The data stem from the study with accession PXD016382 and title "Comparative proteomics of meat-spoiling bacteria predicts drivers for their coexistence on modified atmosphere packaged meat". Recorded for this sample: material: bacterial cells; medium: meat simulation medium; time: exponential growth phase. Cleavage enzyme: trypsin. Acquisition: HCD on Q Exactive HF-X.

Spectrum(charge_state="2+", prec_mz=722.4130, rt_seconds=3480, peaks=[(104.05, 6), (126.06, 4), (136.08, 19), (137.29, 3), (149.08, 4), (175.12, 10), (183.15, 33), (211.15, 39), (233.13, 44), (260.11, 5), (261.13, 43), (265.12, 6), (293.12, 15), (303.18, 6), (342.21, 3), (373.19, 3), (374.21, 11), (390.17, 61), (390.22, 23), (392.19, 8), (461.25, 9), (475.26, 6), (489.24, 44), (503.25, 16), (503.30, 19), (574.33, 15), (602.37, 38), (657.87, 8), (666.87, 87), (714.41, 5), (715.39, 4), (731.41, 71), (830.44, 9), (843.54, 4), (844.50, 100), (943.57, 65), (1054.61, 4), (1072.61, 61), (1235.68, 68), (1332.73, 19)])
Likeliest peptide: MQNNIQSILALAK, probability 55%
Neutral mass: 1442.811 Da
Interpreted peaks: {"y8": 843.54, "b2": 260.11, "imm M": 104.05}